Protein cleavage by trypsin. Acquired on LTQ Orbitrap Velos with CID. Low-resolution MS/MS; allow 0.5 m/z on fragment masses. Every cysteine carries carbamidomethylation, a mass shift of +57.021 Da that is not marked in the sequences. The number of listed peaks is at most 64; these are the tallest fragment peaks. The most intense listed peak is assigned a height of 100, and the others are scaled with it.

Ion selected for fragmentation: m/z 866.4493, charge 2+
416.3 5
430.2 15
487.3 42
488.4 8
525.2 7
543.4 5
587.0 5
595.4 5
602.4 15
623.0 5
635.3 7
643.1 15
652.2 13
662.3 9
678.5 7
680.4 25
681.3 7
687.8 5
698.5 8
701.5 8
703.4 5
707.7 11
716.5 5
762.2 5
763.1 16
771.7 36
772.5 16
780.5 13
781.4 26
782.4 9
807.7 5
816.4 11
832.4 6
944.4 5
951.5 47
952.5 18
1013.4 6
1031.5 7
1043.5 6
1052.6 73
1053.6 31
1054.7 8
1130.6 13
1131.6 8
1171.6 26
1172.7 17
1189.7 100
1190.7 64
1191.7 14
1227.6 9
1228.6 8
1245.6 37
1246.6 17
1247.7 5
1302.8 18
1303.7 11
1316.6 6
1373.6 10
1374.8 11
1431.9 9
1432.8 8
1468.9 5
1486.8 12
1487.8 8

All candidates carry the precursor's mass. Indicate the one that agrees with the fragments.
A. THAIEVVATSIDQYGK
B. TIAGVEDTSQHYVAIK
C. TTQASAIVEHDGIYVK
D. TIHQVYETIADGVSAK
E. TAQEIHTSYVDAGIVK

Selected: E, TAQEIHTSYVDAGIVK. Series b and y, matched ions: 0 for A, 4 for B, 6 for C, 1 for D and 25 for E.

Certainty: high, 99%
Fragment annotation: y11 (1189.7), y10 (1052.6), y11 isotope (1190.7), y9 (951.5), y5 (487.3), b11 (1245.6), y14-H2O++ (771.7), y10 isotope (1053.6), y11-H2O (1171.6), b7 (781.4), b6 (680.4), y12 (1302.8), y9 isotope (952.5), b11 isotope (1246.6), y12-H2O++ (643.1), y6 (602.4), b4 (430.2), y14++ (780.5), y12++ (652.2), b10 (1130.6), b14 (1486.8), y12 isotope (1303.7), y13-H2O++ (707.7), b13 isotope (1374.8), b13 (1373.6), b11-H2O (1227.6), b7 isotope (782.4), y13 (1431.9), b6-H2O (662.3), y5 isotope (488.4), y13 isotope (1432.8), b14 isotope (1487.8), y7 (701.5), b10 isotope (1131.6), b5-H2O (525.2), b9 (1031.5), b6 isotope (681.3), b9-H2O (1013.4), b12 (1316.6), b5 (543.4), y4 (416.3), y13++ (716.5), b14-H2O (1468.9), y11++ (595.4)